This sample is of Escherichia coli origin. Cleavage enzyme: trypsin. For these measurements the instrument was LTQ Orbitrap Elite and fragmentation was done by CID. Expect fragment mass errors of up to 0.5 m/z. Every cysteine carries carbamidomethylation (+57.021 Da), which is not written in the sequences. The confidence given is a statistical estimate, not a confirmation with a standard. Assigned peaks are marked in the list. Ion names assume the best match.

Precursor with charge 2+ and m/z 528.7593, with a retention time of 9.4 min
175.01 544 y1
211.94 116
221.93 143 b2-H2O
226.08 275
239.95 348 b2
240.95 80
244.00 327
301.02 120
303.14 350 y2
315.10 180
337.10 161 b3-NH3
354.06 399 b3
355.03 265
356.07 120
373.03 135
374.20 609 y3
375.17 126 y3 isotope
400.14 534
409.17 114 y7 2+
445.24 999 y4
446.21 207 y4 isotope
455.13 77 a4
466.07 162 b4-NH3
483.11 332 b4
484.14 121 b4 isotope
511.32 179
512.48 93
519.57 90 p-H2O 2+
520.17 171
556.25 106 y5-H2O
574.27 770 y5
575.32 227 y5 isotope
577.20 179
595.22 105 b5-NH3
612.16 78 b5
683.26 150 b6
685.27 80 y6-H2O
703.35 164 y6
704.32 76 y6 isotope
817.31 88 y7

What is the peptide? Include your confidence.
1) [Gln->pyro-Glu]-QQNEEAAKR - 0.99

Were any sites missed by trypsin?
1: after K8.

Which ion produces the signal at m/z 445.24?
The identity of the m/z 445.24 peak is y4: the last 4 residues (AAKR), charge 1+.

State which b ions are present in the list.
b2, b3, b4, b5 and b6.

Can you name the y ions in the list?
y1, y2, y3, y4, y5, y6 and y7.